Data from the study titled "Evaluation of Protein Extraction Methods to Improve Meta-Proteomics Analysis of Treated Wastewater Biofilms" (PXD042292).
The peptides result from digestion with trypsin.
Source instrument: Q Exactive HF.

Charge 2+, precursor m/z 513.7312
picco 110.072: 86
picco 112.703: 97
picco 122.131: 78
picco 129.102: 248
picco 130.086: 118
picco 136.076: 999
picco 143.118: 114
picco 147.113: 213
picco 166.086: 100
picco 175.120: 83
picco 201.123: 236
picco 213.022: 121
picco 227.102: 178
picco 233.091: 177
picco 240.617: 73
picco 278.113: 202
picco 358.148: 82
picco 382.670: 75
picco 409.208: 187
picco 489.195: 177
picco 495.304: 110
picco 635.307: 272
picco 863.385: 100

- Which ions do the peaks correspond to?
  147.113 y1 +K
409.208 y3 +FD
635.307 y5 +PE
863.385 y7 +NN
278.113 b2 +YN
129.102 y1-H2O
130.086 y1-NH3
227.102 internal PE
489.195 internal PEFD
136.076 immonium Y

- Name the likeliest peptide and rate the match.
  #1 YNNPEFDK | 99%

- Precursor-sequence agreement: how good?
  A theoretical m/z of 513.7300 puts the error at +2.4 ppm.

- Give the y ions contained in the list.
  y1, y3, y5 and y7.

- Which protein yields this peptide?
  Peptide ABC transporter substrate-binding protein (EY666_03445, A0A1J6Y2W1, Enterococcus faecalis), residues 479 to 486 (other genes whose proteins hold it: 3).

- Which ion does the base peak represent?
  Peak m/z 136.076 -> immonium Y: the immonium ion of tyrosine.